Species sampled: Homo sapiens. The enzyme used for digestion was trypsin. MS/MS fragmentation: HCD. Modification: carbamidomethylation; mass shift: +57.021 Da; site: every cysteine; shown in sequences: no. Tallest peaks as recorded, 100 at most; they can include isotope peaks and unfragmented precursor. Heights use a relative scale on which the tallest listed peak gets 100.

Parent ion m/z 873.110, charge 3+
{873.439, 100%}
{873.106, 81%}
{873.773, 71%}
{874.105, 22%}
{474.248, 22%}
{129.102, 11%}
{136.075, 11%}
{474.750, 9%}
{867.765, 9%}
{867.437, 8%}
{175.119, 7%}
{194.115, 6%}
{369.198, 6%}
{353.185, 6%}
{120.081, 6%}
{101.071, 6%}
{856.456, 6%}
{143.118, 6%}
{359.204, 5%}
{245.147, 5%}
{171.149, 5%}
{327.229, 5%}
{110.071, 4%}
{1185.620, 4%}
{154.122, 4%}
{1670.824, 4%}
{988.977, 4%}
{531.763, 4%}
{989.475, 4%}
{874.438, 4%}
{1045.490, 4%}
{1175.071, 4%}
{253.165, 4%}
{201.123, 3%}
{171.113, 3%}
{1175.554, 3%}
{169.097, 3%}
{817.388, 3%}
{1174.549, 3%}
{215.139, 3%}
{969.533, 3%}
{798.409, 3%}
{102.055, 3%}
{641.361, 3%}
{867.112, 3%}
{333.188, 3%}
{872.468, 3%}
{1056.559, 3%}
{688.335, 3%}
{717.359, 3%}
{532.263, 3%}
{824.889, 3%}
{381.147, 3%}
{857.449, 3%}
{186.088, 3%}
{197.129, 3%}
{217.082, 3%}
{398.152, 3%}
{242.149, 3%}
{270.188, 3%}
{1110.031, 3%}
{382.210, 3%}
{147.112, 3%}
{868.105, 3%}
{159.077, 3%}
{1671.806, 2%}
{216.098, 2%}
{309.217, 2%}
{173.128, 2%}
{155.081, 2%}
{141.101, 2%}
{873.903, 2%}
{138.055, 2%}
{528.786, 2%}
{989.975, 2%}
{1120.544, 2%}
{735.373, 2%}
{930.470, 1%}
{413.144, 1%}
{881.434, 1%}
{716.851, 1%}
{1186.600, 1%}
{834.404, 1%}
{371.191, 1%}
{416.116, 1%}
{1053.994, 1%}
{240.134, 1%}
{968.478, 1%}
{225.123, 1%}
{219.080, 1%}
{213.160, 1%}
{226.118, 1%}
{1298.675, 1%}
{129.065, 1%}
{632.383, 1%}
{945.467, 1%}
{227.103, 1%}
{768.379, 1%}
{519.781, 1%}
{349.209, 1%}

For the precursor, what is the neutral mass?
2616.308 Da, found by subtracting 1.00728 from the m/z and multiplying the difference by 3.

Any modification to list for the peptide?
The answer is no.

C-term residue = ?
Residue: arginine (R).

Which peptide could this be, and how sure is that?
IRELESQISELQEDLESERASR [99%]

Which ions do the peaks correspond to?
Q immonium (101.071) | E immonium (102.055) | AS internal (159.077) | IS-CO internal (173.128) | y1 (175.119) | IS internal (201.123) | SQ internal (216.098) | ES internal (217.082) | QI internal (242.149) | y4++ (245.147) | b2-NH3 (253.165) | b2 (270.188) | y3 (333.188) | y6++ (353.185) | ELQ internal (371.191) | b3-NH3 (382.210) | y8++ (474.248) | y8++ isotope (474.750) | b9-H2O++ (519.781) | b9++ (528.786) | y9++ (531.763) | y9++ isotope (532.263) | b5 (641.361) | y6-NH3 (688.335) | y12++ (716.851) | y7-NH3 (817.388) | y14++ (824.889) | y7 (834.404) | b7 (856.456) | precursor-H2O+++ (867.112) | precursor-NH3+++ (867.437) | precursor-NH3+++ isotope (867.765) | precursor-NH3+++ 2nd isotope (868.105) | precursor+++ (873.106) | precursor+++ isotope (873.439) | precursor+++ 2nd isotope (873.773) | precursor+++ 3rd isotope (874.105) | y15++ (881.434) | y8-NH3 (930.470) | y16++ (945.467) | b8 (969.533) | y17++ (988.977) | y17++ isotope (989.475) | y17++ 2nd isotope (989.975) | y9-NH3 (1045.490) | b9 (1056.559) | y19++ (1110.031) | y20++ (1174.549) | b10 (1185.620) | b11 (1298.675) | b14 (1670.824)

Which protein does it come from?
Myosin-9 (MYH9, P35579), residues 1106 to 1127.

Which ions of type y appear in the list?
y1, y3, y4, y6, y7, y8, y9, y12, y14, y15, y16, y17, y19 and y20.

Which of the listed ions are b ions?
b2, b5, b7, b8, b9, b10, b11 and b14.